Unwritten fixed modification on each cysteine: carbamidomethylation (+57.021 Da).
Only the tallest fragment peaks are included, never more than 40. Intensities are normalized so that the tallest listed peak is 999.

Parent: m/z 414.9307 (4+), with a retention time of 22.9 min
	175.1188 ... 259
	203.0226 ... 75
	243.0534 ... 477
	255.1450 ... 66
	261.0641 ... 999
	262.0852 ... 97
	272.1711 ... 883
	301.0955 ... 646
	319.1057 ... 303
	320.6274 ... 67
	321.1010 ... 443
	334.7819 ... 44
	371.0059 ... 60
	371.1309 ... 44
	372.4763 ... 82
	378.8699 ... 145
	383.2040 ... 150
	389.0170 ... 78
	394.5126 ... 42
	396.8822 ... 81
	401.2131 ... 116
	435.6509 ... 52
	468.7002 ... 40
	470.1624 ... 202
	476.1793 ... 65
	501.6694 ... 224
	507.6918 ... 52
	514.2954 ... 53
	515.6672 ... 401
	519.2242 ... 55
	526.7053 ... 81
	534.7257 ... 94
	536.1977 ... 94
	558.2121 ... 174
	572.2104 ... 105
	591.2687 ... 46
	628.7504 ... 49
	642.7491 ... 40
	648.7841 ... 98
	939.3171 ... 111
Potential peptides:
  TCVDINECLLEPR with a calcium ion in place of two protons (+37.947 Da); the site is not settled, 90%
Protein: Fibrillin-1 (FBN1, P35555) | Position in protein: 1970-1982 | Taxon: Homo sapiens | Neutral mass: 1655.694 Da
Ions assigned:
mz,ion
175.12,y1
272.17,y2
401.21,y3
514.30,y4
534.73,y8 2+
591.27,y9 2+
648.78,y10 2+
262.09,b2
476.18,b4
255.15,y2-NH3
383.20,y3-H2O
468.70,y7-H2O 2+

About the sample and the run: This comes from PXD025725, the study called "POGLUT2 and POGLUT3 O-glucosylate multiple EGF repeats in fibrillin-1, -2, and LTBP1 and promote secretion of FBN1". Taxon: Homo sapiens. Sample details: strain: HEK293T; material: recombinant protein purified from conditioned medium; genotype: POGLUT2 and POGLUT3 double knockout; protein: FBN1 C-terminal fragment. Proteins were digested with trypsin. Recorded with HCD fragmentation (instrument: Q Exactive).